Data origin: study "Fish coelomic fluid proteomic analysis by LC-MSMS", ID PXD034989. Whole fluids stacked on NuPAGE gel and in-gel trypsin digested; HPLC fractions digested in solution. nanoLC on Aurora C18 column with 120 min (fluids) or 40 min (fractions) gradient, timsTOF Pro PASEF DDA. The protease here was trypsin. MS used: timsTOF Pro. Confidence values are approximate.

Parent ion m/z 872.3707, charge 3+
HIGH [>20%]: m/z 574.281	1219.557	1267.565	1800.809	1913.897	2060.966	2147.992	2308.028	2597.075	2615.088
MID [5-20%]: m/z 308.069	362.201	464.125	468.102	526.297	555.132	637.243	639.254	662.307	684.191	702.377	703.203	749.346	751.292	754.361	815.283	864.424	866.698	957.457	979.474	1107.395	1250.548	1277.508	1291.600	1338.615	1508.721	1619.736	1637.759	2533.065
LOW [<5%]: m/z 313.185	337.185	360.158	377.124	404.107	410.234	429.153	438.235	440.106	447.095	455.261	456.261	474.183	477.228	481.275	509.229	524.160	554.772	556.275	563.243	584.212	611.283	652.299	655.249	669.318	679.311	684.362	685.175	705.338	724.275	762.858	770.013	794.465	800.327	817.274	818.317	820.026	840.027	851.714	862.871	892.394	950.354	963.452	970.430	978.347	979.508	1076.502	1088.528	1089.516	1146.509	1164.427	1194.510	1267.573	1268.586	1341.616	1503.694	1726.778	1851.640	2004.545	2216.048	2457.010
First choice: C[Carbamidomethyl]M[Oxidation]C[Carbamidomethyl]SFLYEGLAC[Carbamidomethyl]QNYKPDNTK [firm, 99%]
Calculated mass: 2614.0961 Da
Error: -2.2 ppm
Explained intensity: 64%
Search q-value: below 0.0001
Source protein: Complement component C9 (c9, A0A8C9X220)
Protein positions: 552-572
Measured neutral mass: 2614.090 Da
Ions assigned: 362.201 y3; 477.228 y4; 574.281 y5; 702.377 y6; 979.474 y8; 1267.573 y10; 1338.615 y11; 1508.721 y13; 1637.759 y14; 1800.809 y15; 1913.897 y16; 957.457 y16++; 2060.966 y17; 2147.992 y18; 2308.028 y19; 770.013 y19+++; 308.069 b2; 468.102 b3; 555.132 b4; 815.283 b6; 978.347 b7; 1107.395 b8; 1164.427 b9; 1277.508 b10; 556.275 y5-H2O; 684.362 y6-H2O; 1089.516 y9-H2O; 1250.548 y10-NH3; 1619.736 y14-H2O; 892.394 y15-NH3++; 404.107 b3-CH4SO; 684.191 b5-H2O; 751.292 b6-CH4SO; 440.106 a3; 950.354 a7; 866.698 precursor-NH3+++; 2615.088 precursor; 1268.586 y10 M+1
Likely co-fragmented peptide: LQAAAAPMLESVGDSER (2+, m/z 872.93): 313.185 b3; 455.261 b5; 526.297 b6; 563.243 y5; 662.307 y6; 1219.557 y11; 1503.694 y15